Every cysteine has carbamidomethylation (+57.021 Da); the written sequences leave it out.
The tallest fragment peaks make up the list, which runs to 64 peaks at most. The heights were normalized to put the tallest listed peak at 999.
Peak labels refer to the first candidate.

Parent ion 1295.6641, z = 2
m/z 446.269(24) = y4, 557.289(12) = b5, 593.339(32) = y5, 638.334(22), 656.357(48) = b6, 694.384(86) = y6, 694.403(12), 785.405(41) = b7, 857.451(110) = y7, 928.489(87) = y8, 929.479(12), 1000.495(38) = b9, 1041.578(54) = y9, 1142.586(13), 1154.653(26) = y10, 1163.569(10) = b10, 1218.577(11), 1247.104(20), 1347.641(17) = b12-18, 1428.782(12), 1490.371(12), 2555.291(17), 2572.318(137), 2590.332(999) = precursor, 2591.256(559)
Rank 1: SIIENVENTYTTALLAYTFSLAR [0.99]
Chemical formula: C117H184N28O38; Calculated mass: 2589.3326 Da; Error: -7.3 ppm; Share of listed intensity explained: 66%; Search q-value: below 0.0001; Order not shown by the fragments: S1-N5, N8-T9, T11-A13, S20-R23

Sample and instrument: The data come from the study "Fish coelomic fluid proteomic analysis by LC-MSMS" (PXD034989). Proteins were proteolysed with trypsin. What were the spectra measured on? timsTOF Pro.